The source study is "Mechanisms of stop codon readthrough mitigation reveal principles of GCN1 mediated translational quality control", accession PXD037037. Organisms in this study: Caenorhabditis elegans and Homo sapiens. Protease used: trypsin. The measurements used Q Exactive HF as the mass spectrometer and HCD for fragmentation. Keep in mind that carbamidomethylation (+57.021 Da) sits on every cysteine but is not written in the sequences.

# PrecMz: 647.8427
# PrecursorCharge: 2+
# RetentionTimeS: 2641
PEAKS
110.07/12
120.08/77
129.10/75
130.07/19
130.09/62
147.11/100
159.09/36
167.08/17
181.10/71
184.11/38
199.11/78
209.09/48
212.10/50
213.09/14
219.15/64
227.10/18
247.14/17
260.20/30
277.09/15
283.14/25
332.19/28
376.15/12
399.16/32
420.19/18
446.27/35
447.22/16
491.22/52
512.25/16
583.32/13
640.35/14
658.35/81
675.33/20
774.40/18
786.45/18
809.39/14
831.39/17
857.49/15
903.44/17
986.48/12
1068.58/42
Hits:
#1 EPPNAKPDWLK - 0.99
Formula: C60H91N15O17; Theoretical neutral mass: 1293.6717 Da; Bond coverage: 8 of 10; Taxon: Homo sapiens; Measured neutral mass: 1293.671 Da
Fragment matches: 147.11 [y1] | 260.20 [y2] | 446.27 [y3] | 658.35 [y5] | 786.45 [y6] | 857.49 [y7] | 1068.58 [y9] | 583.32 [y10(2+)] | 227.10 [b2] | 129.10 [y1-H2O] | 130.09 [y1-NH3] | 640.35 [y5-H2O] | 209.09 [b2-H2O] | 420.19 [b4-H2O] | 491.22 [b5-H2O] | 831.39 [b8-H2O] | 199.11 [a2] | 184.11 [int PN-CO] | 212.10 [int PN] | 213.09 [int PD] | 283.14 [int PNA] | 399.16 [int PDW] | 512.25 [int PDWL] | 159.09 [imm(W)]
Likely also present: FVM[Oxidation]EVEVDGQK (2+), giving 247.14 [b2] | 332.19 [y3] | 447.22 [y4] | 675.33 [y6] | 774.40 [y7] | 903.44 [y8]